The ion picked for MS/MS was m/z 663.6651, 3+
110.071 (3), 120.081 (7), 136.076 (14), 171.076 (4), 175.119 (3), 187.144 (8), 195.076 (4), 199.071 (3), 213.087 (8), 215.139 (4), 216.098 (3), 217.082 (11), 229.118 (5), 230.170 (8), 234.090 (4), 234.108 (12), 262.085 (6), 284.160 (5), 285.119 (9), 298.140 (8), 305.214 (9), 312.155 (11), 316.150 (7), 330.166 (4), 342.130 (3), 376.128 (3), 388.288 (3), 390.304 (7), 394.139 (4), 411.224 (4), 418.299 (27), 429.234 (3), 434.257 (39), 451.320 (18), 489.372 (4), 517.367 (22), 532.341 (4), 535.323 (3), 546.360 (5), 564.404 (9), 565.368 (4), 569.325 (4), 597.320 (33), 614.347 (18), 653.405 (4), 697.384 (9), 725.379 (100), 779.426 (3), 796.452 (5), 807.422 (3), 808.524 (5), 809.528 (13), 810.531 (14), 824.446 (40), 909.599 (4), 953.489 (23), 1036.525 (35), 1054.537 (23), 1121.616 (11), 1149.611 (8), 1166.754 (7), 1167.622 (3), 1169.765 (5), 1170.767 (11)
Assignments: 234.11 -> y2+ +TN; 394.14 -> y3+ +C[+57.0215]; 434.26 -> b1+ +[+304.2071]-E; 597.32 -> b2+ +Y; 725.38 -> b3+ +Q; 824.45 -> b4+ +V; 953.49 -> b5+ +E; 1054.54 -> b6+ +T; 1167.62 -> b7+ +I; 216.10 -> y2-H2O+; 217.08 -> y2-NH3+; 376.13 -> y3-H2O+; 807.42 -> b4-NH3+; 1036.53 -> b6-H2O+; 1149.61 -> b7-H2O+; 569.33 -> a2+; 697.38 -> a3+; 796.45 -> a4+; 187.14 -> int(TI-CO); 215.14 -> int(TI); 229.12 -> int(VE); 234.09 -> int(C[+57.0215]T-CO); 262.09 -> int(C[+57.0215]T); 298.14 -> int(VDT-H2O); 312.16 -> int(VET-H2O); 316.15 -> int(VDT); 330.17 -> int(VET); 429.23 -> int(TIVD); 136.08 -> immonium Y; 305.21 -> whole tag
Top candidate: [+304.2071]-EYQVETIVDTLC[+57.0215]TN [0.99]
Formula: C79[13C]7H138N18[15N]2O31S
Precursor mass error: +0.1 ppm
Cleavages seen: 9 of 13
Protein: Cullin-associated NEDD8-dissociated protein 1 (Cand1, Q6ZQ38)
Precursor neutral mass: 1987.973 Da

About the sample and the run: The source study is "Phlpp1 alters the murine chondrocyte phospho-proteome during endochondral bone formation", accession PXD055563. Species: Mus musculus. The sample: material: chondrocytes; extract: total protein (unenriched); fraction: 06. Protease for the digest: trypsin. Instrument for these spectra: Orbitrap Fusion Lumos.